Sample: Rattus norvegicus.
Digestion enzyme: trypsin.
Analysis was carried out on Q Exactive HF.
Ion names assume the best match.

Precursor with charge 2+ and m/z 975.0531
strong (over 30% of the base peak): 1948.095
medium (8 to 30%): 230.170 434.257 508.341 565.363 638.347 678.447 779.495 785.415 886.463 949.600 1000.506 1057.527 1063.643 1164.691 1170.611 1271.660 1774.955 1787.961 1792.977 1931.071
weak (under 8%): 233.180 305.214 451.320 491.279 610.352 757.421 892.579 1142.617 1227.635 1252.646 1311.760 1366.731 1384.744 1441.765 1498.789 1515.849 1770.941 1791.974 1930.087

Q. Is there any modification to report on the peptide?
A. Yes: a TMTpro tag on the N-terminus and a TMTpro tag on K13.

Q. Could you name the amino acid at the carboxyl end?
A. Residue: lysine (K).

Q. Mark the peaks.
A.
- tag ion, 305.214
- b(1), 434.257
- y(1), 451.320
- b(2), 491.279
- y(2), 508.341
- y(3), 565.363
- a(3), 610.352
- b(3), 638.347
- y(4), 678.447
- a(4), 757.421
- y(5), 779.495
- b(4), 785.415
- b(5), 886.463
- y(6), 892.579
- y(7), 949.600
- b(6), 1000.506
- b(7), 1057.527
- y(8), 1063.643
- a(8), 1142.617
- y(9), 1164.691
- b(8), 1170.611
- b(9), 1271.660
- y(10), 1311.760
- b(10)-18, 1366.731
- b(10), 1384.744
- b(11), 1441.765
- b(12), 1498.789
- y(12), 1515.849

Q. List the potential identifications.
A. [TMTpro]-EGFFTNGLTLGGK[TMTpro] - 99%

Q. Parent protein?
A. Profilin-2 (Pfn2, Q9EPC6), residues 57 to 69.

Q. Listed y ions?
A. y1, y2, y3, y4, y5, y6, y7, y8, y9, y10 and y12.

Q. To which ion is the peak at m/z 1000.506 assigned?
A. m/z 1000.506 = b(6); the first 6 residues (EGFFTN), charge 1+.